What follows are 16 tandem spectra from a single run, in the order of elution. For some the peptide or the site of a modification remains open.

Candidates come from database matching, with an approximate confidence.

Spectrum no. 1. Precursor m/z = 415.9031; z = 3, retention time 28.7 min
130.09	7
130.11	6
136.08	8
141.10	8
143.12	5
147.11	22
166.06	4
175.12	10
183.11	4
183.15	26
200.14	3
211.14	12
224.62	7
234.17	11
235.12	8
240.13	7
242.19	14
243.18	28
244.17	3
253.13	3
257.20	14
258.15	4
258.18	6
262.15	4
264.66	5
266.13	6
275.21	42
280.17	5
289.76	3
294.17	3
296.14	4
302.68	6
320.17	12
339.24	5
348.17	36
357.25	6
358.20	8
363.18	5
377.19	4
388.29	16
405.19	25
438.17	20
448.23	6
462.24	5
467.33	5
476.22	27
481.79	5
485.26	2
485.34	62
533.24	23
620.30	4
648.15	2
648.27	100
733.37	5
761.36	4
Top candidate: [-18.0106]-EVHGAGDIPIKK [0.70]
Precursor neutral mass: 1244.687 Da
Fragment annotation: 130.09 -> y1-NH3, 147.11 -> y1, 183.11 -> a2, 183.15 -> int(IP-CO), 211.14 -> int(IP), 242.19 -> int(IK), 243.18 -> y4²⁺, 257.20 -> y2-H2O, 258.18 -> y2-NH3, 266.13 -> int(HGA), 275.21 -> y2, 320.17 -> a3, 339.24 -> int(PIK), 348.17 -> b3, 388.29 -> y3, 405.19 -> b4, 448.23 -> a5, 467.33 -> y4-H2O, 476.22 -> b5, 485.34 -> y4, 533.24 -> b6, 648.27 -> b7, 761.36 -> b8

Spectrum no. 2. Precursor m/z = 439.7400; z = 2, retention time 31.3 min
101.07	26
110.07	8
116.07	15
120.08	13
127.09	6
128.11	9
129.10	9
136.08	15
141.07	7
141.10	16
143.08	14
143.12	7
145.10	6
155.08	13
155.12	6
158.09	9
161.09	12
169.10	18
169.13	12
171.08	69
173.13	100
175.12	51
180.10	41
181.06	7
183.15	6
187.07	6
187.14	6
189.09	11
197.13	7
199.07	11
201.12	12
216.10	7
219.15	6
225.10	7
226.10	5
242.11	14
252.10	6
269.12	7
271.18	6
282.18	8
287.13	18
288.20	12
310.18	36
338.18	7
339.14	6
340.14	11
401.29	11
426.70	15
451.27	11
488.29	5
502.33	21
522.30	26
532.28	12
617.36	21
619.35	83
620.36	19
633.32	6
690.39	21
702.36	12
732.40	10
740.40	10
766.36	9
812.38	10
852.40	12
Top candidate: STAPALYR [0.99]
Mass error: -0.4 ppm
From protein: Extra-cytoplasmic Solute Receptor (bug, Q1LS60)
Precursor neutral mass: 877.465 Da
Peptide ends: one end was not made by the enzyme
Fragment annotation: 136.08 -> Imm-Y, 158.09 -> y1-NH3, 161.09 -> a2, 171.08 -> b2-H2O, 175.12 -> y1, 189.09 -> b2, 242.11 -> b3-H2O, 282.18 -> int(PAL), 310.18 -> y5²⁺, 338.18 -> y2, 451.27 -> y3, 522.30 -> y4, 690.39 -> y6

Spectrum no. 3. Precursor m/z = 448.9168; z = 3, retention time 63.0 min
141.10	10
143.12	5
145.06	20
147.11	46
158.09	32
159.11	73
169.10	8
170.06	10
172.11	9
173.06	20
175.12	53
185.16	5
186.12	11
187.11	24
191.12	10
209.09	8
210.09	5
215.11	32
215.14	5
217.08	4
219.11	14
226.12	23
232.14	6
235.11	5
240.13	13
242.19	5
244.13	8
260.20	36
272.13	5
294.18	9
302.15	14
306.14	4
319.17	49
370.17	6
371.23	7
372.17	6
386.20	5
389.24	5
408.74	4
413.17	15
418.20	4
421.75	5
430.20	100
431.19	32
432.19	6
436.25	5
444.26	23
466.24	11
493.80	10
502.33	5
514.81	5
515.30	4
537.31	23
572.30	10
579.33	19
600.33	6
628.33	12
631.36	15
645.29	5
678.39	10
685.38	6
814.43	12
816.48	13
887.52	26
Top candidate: DGVSVAK[+57.0215]EIELK [0.75]
Precursor neutral mass: 1343.729 Da
Fragment annotation: 145.06 -> a2, 147.11 -> y1, 173.06 -> b2, 242.19 -> y2-H2O, 244.13 -> a3, 260.20 -> y2, 272.13 -> b3, 371.23 -> y3-H2O, 386.20 -> int(AK[+57.0215]E), 389.24 -> y3, 408.74 -> y6²⁺, 444.26 -> y7²⁺, 493.80 -> y8²⁺, 502.33 -> y4, 537.31 -> y9²⁺, 631.36 -> y5, 816.48 -> y6, 887.52 -> y7

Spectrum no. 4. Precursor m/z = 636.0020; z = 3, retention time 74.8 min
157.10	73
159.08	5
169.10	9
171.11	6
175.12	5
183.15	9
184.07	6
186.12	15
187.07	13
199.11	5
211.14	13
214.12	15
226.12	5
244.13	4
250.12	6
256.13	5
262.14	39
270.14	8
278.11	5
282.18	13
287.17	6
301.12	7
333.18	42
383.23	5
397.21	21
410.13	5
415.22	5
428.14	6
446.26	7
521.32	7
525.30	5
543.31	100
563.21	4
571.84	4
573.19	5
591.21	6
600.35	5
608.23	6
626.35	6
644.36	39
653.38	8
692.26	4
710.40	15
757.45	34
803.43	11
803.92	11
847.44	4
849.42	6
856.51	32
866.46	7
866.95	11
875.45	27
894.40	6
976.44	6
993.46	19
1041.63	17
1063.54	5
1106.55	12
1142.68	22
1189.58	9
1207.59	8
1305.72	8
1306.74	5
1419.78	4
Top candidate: GVGSGENYTK[+57.0215]VLTPLADK [0.75]
Precursor neutral mass: 1904.984 Da
Fragment annotation: 157.10 -> b2, 159.08 -> int(GE-CO), 171.11 -> int(TP-CO), 183.15 -> int(PL-CO), 186.12 -> a3, 187.07 -> int(GE), 199.11 -> int(TP), 211.14 -> int(PL), 214.12 -> b3, 244.13 -> y2-H2O, 250.12 -> int(NY-CO), 262.14 -> y2, 278.11 -> int(NY), 282.18 -> int(PLA), 287.17 -> int(TK[+57.0215]), 301.12 -> int(GEN), 333.18 -> y3, 383.23 -> int(TPLA), 397.21 -> int(PLAD), 446.26 -> y4, 521.32 -> y9²⁺, 525.30 -> y5-H2O, 543.31 -> y5, 571.84 -> y10²⁺, 626.35 -> y6-H2O, 644.36 -> y6, 653.38 -> y11²⁺, 710.40 -> y12²⁺, 757.45 -> y7, 803.43 -> y14²⁺, 856.51 -> y8, 866.46 -> y16-H2O²⁺, 866.95 -> y16-NH3²⁺, 875.45 -> y16²⁺, 1041.63 -> y9, 1142.68 -> y10, 1419.78 -> y12

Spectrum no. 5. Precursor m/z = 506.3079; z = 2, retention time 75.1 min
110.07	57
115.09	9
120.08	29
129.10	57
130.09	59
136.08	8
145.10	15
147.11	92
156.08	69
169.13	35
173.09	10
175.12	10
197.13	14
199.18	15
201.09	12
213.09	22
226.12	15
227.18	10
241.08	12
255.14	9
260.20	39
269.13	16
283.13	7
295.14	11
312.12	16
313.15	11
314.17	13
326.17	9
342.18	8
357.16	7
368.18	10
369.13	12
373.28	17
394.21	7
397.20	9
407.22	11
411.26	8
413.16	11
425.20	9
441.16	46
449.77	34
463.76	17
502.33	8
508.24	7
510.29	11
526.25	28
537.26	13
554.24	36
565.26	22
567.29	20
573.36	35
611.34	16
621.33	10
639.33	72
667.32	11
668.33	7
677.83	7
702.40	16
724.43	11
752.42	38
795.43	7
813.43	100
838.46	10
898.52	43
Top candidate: LLT[-18.0106]EAEILK [0.90]
Mass error: +0.0 ppm
From protein: RNA polymerase-binding transcription factor DksA (dksA, Q1LS64)
Precursor neutral mass: 1010.601 Da
Fragment annotation: 129.10 -> y1-H2O, 130.09 -> y1-NH3, 147.11 -> y1, 199.18 -> a2, 227.18 -> b2, 260.20 -> y2, 314.17 -> int(AEI), 326.17 -> int(LT[-18.0106]E), 373.28 -> y3, 413.16 -> int(T[-18.0106]EAE), 449.77 -> y8²⁺, 502.33 -> y4, 510.29 -> b5, 573.36 -> y5, 611.34 -> a6, 621.33 -> b6-H2O, 639.33 -> b6, 702.40 -> y6, 752.42 -> b7, 898.52 -> y8

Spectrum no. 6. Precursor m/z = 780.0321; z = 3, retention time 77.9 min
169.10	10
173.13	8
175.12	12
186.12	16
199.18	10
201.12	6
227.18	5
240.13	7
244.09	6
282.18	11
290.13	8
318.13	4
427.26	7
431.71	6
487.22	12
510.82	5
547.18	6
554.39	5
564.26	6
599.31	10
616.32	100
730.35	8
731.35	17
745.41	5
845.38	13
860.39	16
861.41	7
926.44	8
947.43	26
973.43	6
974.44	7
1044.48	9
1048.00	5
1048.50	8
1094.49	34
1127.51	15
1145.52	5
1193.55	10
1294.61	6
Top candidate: LK[+57.0215]QGDMDQATVFSEDPAAMAR [0.35]; [+57.0215]-LKQGDMDQATVFSEDPAAMAR [0.35]
Precursor neutral mass: 2337.074 Da
Fragment annotation (first sequence): 169.10 -> int(PA), 173.13 -> int(TV-CO), 175.12 -> y1, 201.12 -> int(TV), 240.13 -> int(PAA), 244.09 -> int(DQ), 282.18 -> b2-NH3, 427.26 -> b3, 487.22 -> b8²⁺, 564.26 -> b10-H2O²⁺, 599.31 -> b5, 616.32 -> y6, 730.35 -> b6, 731.35 -> y7, 845.38 -> b7, 860.39 -> y8, 947.43 -> y9, 973.43 -> b8, 1044.48 -> b9, 1094.49 -> y10, 1127.51 -> b10-H2O, 1145.52 -> b10, 1193.55 -> y11, 1294.61 -> y12

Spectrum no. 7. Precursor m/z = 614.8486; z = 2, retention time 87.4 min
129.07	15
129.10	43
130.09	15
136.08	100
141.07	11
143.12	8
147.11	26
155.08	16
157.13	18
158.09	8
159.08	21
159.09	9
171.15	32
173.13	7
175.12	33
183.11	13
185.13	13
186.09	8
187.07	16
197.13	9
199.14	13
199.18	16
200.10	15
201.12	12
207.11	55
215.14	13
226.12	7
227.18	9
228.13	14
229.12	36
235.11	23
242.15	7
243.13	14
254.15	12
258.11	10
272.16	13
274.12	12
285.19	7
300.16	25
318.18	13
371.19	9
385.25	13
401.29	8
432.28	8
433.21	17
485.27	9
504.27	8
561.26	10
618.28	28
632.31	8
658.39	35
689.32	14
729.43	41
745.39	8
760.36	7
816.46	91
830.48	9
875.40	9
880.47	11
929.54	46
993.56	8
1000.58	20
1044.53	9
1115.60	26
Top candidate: LN[+0.9840]ALSAGAEIIR [0.99]
Mass error: +0.3 ppm
From protein: 5-methyltetrahydropteroyltriglutamate-homocysteine methyltransferase (metE, Q1LD42)
Precursor neutral mass: 1227.683 Da
Fragment annotation: 158.09 -> y1-NH3, 175.12 -> y1, 200.10 -> int(AGA), 201.12 -> a2, 229.12 -> b2, 258.11 -> int(GAE), 272.16 -> a3, 300.16 -> b3, 371.19 -> int(GAEI), 401.29 -> y3, 658.39 -> y6, 729.43 -> y7, 816.46 -> y8, 929.54 -> y9, 1000.58 -> y10, 1115.60 -> y11

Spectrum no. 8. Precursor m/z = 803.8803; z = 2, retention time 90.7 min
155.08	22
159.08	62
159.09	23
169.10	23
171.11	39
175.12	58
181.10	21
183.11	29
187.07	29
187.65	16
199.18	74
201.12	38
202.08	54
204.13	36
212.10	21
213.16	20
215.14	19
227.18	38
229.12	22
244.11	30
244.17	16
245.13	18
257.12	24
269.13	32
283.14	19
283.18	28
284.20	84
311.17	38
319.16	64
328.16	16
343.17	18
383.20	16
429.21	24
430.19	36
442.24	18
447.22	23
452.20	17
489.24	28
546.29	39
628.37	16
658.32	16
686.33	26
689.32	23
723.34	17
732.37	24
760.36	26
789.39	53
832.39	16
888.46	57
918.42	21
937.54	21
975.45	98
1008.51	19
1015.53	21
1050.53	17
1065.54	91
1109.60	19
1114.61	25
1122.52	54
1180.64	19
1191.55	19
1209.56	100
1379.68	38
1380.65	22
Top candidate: GGSMADTVVGWVQN[+0.9840]GK [0.98]
Mass error: +0.2 ppm
From protein: ABC-type branched-chain amino acid transport systems, livK-like periplasmic component (Rmet_3976, Q1LG82)
Precursor neutral mass: 1605.746 Da
Fragment annotation: 159.09 -> Imm-W, 202.08 -> b3, 204.13 -> y2, 319.16 -> y3, 429.21 -> y4-H2O, 430.19 -> y4-NH3, 447.22 -> y4, 546.29 -> y5, 732.37 -> y6, 789.39 -> y7, 888.46 -> y8

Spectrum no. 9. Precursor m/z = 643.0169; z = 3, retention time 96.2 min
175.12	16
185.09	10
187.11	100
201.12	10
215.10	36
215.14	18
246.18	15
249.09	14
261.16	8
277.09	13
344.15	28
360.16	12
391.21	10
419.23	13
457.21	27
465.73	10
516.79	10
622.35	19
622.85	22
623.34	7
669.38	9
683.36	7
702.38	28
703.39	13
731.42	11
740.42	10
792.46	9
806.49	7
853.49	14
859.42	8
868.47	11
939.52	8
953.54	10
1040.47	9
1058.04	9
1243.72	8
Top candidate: DVEIINPGHVIAHLSAGGK [0.90]
Mass error: -1.8 ppm
From protein: DNA-directed RNA polymerase subunit alpha (rpoA, Q1LI63)
Precursor neutral mass: 1926.029 Da
Peptide ends: one end was not made by the enzyme
Fragment annotation: 187.11 -> a2, 201.12 -> int(LS), 215.10 -> b2, 261.16 -> y3, 344.15 -> b3, 391.21 -> int(PGHV), 419.23 -> y5, 622.35 -> y13²⁺, 622.85 -> y13²⁺ isotope, 669.38 -> y7, 740.42 -> y8, 792.46 -> y16²⁺, 853.49 -> y9

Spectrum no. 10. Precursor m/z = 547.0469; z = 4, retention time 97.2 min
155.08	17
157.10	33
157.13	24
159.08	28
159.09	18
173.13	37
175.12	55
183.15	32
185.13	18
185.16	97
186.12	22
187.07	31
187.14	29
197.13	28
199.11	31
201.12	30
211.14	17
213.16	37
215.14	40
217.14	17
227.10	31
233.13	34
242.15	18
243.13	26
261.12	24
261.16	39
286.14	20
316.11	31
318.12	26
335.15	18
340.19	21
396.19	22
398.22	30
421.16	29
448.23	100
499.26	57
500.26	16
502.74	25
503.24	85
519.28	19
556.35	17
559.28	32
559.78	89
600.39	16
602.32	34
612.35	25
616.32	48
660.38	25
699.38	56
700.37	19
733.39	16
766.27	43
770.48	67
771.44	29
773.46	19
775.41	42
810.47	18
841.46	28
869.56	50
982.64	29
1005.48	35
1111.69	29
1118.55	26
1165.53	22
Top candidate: LPELQ[+0.9840]QGHVDLLAASLTHNK [0.50]; LPELQQ[+0.9840]GHVDLLAASLTHNK [0.45]
From protein: Amino-acid-binding periplasmic abc transporter protein (Rmet_0690, Q1LQK0)
Precursor neutral mass: 2184.158 Da
Fragment annotation (first sequence): 183.15 -> a2, 211.14 -> b2, 261.16 -> y2, 340.19 -> b3, 398.22 -> y3, 499.26 -> y4, 559.78 -> b10²⁺, 612.35 -> y5, 616.32 -> b11²⁺, 699.38 -> y6, 841.46 -> y8, 1118.55 -> b10

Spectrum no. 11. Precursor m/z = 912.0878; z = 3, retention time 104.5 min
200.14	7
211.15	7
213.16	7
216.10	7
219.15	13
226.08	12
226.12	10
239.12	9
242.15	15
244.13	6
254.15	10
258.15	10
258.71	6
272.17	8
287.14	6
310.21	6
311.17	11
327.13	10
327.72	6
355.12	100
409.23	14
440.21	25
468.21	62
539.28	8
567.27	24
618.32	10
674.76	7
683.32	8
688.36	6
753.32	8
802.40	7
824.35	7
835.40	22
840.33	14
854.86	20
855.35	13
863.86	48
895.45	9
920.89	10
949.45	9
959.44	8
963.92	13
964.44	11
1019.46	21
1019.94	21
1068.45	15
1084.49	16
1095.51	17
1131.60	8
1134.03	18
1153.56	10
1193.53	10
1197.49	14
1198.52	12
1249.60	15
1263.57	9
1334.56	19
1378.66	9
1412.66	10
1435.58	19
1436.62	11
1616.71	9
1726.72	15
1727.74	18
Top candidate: AN[-17.0265]GEIVIQSLPGHTHELDEFNC[+57.0215]DR [0.70]
Precursor neutral mass: 2733.242 Da
Fragment annotation: 211.15 -> int(LP), 213.16 -> int(IV), 216.10 -> int(QS), 226.08 -> b3, 239.12 -> int(HT), 242.15 -> int(IQ), 327.13 -> a4, 355.12 -> b4, 440.21 -> a5, 468.21 -> b5, 539.28 -> a6, 567.27 -> b6, 840.33 -> y6, 854.86 -> y14-H2O²⁺, 855.35 -> y14-NH3²⁺, 863.86 -> y14²⁺, 895.45 -> b9, 963.92 -> y16²⁺, 1068.45 -> y8, 1084.49 -> y18²⁺, 1134.03 -> y19²⁺, 1197.49 -> y9, 1435.58 -> y11, 1726.72 -> y14

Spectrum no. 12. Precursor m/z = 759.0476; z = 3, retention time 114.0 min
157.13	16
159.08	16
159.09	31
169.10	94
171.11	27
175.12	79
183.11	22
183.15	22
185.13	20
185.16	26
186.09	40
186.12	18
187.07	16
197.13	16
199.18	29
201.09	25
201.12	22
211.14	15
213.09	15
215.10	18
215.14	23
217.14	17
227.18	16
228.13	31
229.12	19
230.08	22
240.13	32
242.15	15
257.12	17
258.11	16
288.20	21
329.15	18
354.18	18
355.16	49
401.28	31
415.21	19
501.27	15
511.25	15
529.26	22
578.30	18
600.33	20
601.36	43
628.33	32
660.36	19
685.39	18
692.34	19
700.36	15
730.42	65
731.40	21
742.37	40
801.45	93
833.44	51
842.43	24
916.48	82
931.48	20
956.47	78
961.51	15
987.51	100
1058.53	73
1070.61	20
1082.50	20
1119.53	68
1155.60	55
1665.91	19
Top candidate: FLMHVNVDYPAADAEAEIIR via the M+1 peak [0.99]
From protein: ATPase, AAA_3 family MoxR-like ATPase (moxR, Q1LEN5)
Precursor neutral mass: 2274.121 Da (M+1 peak)
Fragment annotation: 159.08 -> int(AD-CO), 169.10 -> int(PA), 175.12 -> y1, 187.07 -> int(AD), 199.18 -> int(II-CO), 201.09 -> int(AE), 215.10 -> int(VD), 227.18 -> int(II), 240.13 -> int(PAA), 258.11 -> int(AAD), 288.20 -> y2, 329.15 -> int(NVD), 355.16 -> int(PAAD), 401.28 -> y3, 501.27 -> a4, 511.25 -> b4-H2O, 529.26 -> b4, 578.30 -> y11²⁺, 601.36 -> y5, 628.33 -> b5, 730.42 -> y6, 742.37 -> b6, 801.45 -> y7, 916.48 -> y8, 956.47 -> b8, 987.51 -> y9, 1058.53 -> y10, 1119.53 -> b9, 1155.60 -> y11

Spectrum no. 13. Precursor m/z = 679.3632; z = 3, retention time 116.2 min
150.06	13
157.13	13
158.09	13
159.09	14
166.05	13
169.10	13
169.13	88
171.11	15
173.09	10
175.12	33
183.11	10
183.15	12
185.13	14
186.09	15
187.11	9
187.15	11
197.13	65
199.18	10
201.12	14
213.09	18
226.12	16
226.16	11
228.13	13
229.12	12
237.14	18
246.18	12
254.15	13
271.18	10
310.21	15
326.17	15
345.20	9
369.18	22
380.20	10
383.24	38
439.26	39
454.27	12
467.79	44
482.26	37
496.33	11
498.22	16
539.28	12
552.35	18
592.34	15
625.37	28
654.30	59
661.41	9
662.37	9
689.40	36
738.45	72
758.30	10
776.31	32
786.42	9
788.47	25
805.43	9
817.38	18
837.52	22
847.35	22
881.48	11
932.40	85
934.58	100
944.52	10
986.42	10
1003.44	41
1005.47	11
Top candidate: [+57.0215]-VPDIGDYDAVPVIEIHVK [0.70]
Precursor neutral mass: 2035.068 Da
Fragment annotation: 169.13 -> int(VP-CO), 171.11 -> int(IG), 197.13 -> int(VP), 201.12 -> int(DI-CO), 213.09 -> int(PD), 226.16 -> a2, 229.12 -> int(DI), 237.14 -> int(HV), 246.18 -> y2, 254.15 -> b2, 310.21 -> int(PVI), 326.17 -> int(PDI), 369.18 -> b3, 380.20 -> int(EIH), 383.24 -> y3, 439.26 -> int(PVIE), 454.27 -> a4, 467.79 -> y8²⁺, 482.26 -> b4, 496.33 -> y4, 539.28 -> b5, 625.37 -> y5, 654.30 -> b6, 689.40 -> int(PVIEIH), 738.45 -> y6, 817.38 -> b7, 837.52 -> y7, 932.40 -> b8, 934.58 -> y8, 1003.44 -> b9

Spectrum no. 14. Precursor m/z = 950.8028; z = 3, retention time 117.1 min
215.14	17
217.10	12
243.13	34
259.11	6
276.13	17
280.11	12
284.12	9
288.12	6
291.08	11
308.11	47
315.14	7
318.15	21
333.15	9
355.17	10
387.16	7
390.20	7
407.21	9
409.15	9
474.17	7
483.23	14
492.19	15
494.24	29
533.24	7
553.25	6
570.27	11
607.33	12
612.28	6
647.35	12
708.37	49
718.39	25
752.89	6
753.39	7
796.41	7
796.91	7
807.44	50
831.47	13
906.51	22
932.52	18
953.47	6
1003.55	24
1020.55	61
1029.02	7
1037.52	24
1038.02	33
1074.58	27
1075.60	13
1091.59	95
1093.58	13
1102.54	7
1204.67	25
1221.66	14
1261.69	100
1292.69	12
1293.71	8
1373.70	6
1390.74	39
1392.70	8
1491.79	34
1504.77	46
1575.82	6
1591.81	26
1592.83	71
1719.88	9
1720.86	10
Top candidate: LEFQGAEPAWQSPDAFAATIASEQKR via the M+2 peak [0.99]
From protein: Extra-cytoplasmatic solute receptor (bug, Q1LFC4)
Precursor neutral mass: 2849.387 Da (M+2 peak)
Fragment annotation: 215.14 -> a2, 243.13 -> b2, 284.12 -> int(PDA), 288.12 -> int(ASE), 333.15 -> int(FQG), 355.17 -> int(PAW), 390.20 -> b3, 483.23 -> int(PAWQ), 570.27 -> int(PAWQS), 647.35 -> y5, 718.39 -> y6, 752.89 -> y14²⁺, 753.39 -> y14²⁺ isotope, 796.41 -> y15²⁺, 796.91 -> y15²⁺ isotope, 831.47 -> y7, 932.52 -> y8, 953.47 -> y17²⁺, 1003.55 -> y9, 1029.02 -> y19-NH3²⁺, 1037.52 -> y19²⁺, 1038.02 -> y19²⁺ isotope, 1074.58 -> y10, 1221.66 -> y11, 1292.69 -> y12, 1504.77 -> y14, 1591.81 -> y15, 1719.88 -> y16

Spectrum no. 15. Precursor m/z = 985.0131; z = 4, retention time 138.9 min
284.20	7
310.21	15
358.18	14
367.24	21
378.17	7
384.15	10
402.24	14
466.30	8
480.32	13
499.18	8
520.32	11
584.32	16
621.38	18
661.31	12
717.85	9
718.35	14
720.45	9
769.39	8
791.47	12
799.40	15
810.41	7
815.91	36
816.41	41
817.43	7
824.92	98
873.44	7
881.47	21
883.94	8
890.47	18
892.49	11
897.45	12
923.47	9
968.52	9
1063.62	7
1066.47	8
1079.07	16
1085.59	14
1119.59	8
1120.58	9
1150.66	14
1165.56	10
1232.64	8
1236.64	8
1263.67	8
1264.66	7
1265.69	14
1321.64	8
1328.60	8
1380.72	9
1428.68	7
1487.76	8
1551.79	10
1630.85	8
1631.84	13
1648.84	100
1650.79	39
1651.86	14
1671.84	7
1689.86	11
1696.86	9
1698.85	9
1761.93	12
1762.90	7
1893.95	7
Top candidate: LGIPVIGVVDTNHSPEGIDYVIPGNDDSSK[+57.0215]AVALYVR [0.40]
Precursor neutral mass: 3936.023 Da
Fragment annotation: 284.20 -> b3, 310.21 -> int(IPV), 367.24 -> int(GIPV), 378.17 -> int(DYV), 384.15 -> int(PGND), 466.30 -> int(PVIGV), 480.32 -> b5, 621.38 -> y5, 720.45 -> y6, 791.47 -> y7, 815.91 -> y15-H2O²⁺, 816.41 -> y15-NH3²⁺, 824.92 -> y15²⁺, 881.47 -> y16²⁺, 1063.62 -> y9, 1150.66 -> y10, 1265.69 -> y11, 1380.72 -> y12, 1428.68 -> b28-H2O²⁺, 1487.76 -> y27²⁺, 1551.79 -> y14, 1630.85 -> y15-H2O, 1631.84 -> y15-NH3, 1648.84 -> y15, 1761.93 -> y16

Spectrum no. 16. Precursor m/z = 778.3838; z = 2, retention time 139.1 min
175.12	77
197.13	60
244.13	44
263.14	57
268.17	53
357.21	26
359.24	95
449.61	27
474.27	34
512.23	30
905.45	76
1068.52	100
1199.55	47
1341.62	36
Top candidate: ITAAMYQTMADALR [0.99]
Mass error: -0.2 ppm
From protein: Enoyl-CoA hydratase/carnithine racemase (Rmet_0389, Q1LRF1)
Precursor neutral mass: 1554.753 Da
Peptide ends: one end was not made by the enzyme
Fragment annotation: 175.12 -> y1, 197.13 -> b2-H2O, 244.13 -> int(TAA), 268.17 -> b3-H2O, 357.21 -> b4, 359.24 -> y3, 474.27 -> y4, 905.45 -> y8, 1068.52 -> y9, 1199.55 -> y10, 1341.62 -> y12

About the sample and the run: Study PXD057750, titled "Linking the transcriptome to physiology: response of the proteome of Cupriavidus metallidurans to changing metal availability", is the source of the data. Sample species: Cupriavidus metallidurans CH34. Cupriavidus metallidurans CH34 and its plasmid-free derivative AE104 were challenged with a toxic metal mix or starved of metals with EDTA and compared with untreated controls. Label-free bottom-up proteomics measured the proteome changes after 3 hours (1.5 cell duplications), in soluble and membrane fractions. Recorded for this sample: medium: Tris-buffered mineral salt medium with sodium gluconate. The enzyme used for digestion was trypsin. MS/MS on Orbitrap Exploris 480, fragmentation by HCD.